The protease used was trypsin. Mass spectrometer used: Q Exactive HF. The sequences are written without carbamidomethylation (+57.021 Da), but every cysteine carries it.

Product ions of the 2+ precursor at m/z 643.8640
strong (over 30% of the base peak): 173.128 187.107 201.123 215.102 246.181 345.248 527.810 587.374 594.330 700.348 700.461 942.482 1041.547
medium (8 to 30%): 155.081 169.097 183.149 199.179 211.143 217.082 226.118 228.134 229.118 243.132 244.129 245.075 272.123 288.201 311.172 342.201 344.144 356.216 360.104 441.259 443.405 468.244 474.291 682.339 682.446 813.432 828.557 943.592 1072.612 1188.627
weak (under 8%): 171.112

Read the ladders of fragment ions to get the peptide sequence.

The precursor m/z of 643.8640 at charge 2+ translates to a neutral mass of 1285.713 Da.

y ions, from the C-terminus, starting at water plus a proton (19.018):
y2 246.181: +227.163 = a gap consistent with K + V
y3 345.248: +99.067 = V
y4 474.291: +129.043 = E
y5 587.374: +113.083 = L/I
y6 700.461: +113.087 = L/I
y7 828.557: +128.096 = K
y8 943.592: +115.035 = D
What is left from the last y ion to MH+: 343.13 = a gap (residues unknown)

In the b series, reading runs from the N-terminus and begins at a proton (1.007):
b2 215.102: +214.095 = a gap consistent with D + V
b3 344.144: +129.042 = E
b ion 700.348: +356.204 = a gap (residues unknown)
b ion 813.432: +113.084 = L/I
b ion 942.482: +129.050 = E
b ion 1041.547: +99.065 = V
Interval from the last b ion to the full peptide (MH+ less H2O): 227.16 = a gap consistent with K + V

Reading, N- to C-terminus: [214.095 Da]EDKLLEV[227.163 Da] (unresolved stretches are given as masses). Read L as L or I.

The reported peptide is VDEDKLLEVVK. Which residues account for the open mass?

- VD: calculated 214.095, observed 214.095
- VK: calculated 227.163, observed 227.163
Calculated mass 1285.713 Da; observed 1285.713 Da.

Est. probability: 0.99
Labelled peaks:
y2: 246.181
b2: 215.102
y10 2+: 594.330
internal-EV-CO: 201.123
b8: 942.482
y5: 587.374
b6: 700.348
y6: 700.461
a2: 187.107
y9-H2O 2+: 527.810
y3: 345.248
b9: 1041.547
internal-DK: 244.129
internal-LLE: 356.216
internal-DED: 360.104
b7: 813.432
b6-H2O: 682.339
y4: 474.291
y8: 943.592
internal-EV: 229.118
y7: 828.557
y9: 1072.612
internal-LEV: 342.201
b3: 344.144
internal-DE: 245.075
y6-H2O: 682.446
internal-LE: 243.132
internal-DE-CO: 217.082